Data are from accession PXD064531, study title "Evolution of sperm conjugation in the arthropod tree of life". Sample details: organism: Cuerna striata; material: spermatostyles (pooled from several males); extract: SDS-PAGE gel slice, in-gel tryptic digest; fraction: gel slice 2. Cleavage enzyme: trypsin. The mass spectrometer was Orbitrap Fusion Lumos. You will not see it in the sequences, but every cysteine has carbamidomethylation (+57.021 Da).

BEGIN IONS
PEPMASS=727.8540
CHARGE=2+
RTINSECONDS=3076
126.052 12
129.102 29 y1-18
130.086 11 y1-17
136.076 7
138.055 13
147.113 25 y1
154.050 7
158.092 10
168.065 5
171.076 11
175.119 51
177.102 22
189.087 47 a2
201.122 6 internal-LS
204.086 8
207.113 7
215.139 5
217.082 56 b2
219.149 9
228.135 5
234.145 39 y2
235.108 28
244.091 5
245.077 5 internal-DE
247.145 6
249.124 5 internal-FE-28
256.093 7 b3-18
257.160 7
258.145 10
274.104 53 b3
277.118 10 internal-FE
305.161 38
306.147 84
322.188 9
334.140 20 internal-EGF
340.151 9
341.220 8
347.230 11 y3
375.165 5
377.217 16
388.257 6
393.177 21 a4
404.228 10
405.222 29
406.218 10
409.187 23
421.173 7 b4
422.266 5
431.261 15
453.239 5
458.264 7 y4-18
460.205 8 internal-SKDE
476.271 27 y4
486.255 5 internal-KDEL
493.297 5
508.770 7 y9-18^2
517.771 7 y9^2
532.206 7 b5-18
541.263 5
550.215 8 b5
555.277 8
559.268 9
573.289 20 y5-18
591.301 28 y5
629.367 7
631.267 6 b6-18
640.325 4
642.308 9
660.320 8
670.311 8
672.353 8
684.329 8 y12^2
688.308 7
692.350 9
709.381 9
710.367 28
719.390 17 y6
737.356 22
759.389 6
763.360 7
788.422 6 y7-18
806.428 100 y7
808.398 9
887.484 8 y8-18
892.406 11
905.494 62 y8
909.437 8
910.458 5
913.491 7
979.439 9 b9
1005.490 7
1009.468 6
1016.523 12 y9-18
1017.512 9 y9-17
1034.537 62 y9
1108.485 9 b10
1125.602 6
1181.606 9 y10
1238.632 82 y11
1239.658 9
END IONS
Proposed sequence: SEGFEVSKDELSK
Conf.: high, 99%
Modified residues: none
Molecular formula: C62H99N15O25